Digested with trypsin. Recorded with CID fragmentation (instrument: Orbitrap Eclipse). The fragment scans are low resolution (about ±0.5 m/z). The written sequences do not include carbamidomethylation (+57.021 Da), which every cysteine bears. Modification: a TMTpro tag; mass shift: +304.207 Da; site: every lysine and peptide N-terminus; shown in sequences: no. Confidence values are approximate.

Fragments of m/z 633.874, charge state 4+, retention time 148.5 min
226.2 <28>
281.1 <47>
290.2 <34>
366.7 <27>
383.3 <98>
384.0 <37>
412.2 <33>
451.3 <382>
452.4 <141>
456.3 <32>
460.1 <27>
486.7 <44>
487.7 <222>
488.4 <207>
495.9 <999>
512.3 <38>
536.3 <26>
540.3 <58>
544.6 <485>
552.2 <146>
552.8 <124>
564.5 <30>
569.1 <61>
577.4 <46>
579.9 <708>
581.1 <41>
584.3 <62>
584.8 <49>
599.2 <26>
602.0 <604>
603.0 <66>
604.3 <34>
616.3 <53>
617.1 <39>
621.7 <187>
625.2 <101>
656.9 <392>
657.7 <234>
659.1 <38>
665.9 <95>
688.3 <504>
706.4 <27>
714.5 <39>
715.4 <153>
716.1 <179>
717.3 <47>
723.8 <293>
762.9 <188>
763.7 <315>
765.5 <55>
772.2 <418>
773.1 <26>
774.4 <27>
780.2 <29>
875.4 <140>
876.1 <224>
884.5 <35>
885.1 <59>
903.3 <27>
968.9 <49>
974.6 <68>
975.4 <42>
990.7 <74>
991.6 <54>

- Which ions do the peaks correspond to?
  451.3 y1
765.5 y3
383.3 y3^2+
990.7 y5
495.9 y5^2+
552.2 y6^2+
602.0 y7^2+
688.3 y9^2+
723.8 y10^2+
780.2 y11^2+
604.3 b3
774.4 b5
974.6 b7
544.6 b8^2+
579.9 b9^2+
665.9 b11^2+
715.4 b12^2+
772.2 b13^2+
656.9 b11-H2O^2+
762.9 b13-H2O^2+
452.4 y1 M+1
975.4 b7 M+1
991.6 y5 M+1

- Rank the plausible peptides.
  IADLGEALATAVIPQWQK
Match probability: 0.99

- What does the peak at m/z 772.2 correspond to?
  The signal at m/z 772.2 corresponds to b13^2+, namely the first 13 residues (IADLGEALATAVI), charge 2+.

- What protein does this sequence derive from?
  Alanine--tRNA ligase, cytoplasmic (Aars1, Q8BGQ7), residues 795 to 812.

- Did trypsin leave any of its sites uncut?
  Zero.

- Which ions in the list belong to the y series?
  y1, y3, y5, y6, y7, y9, y10 and y11.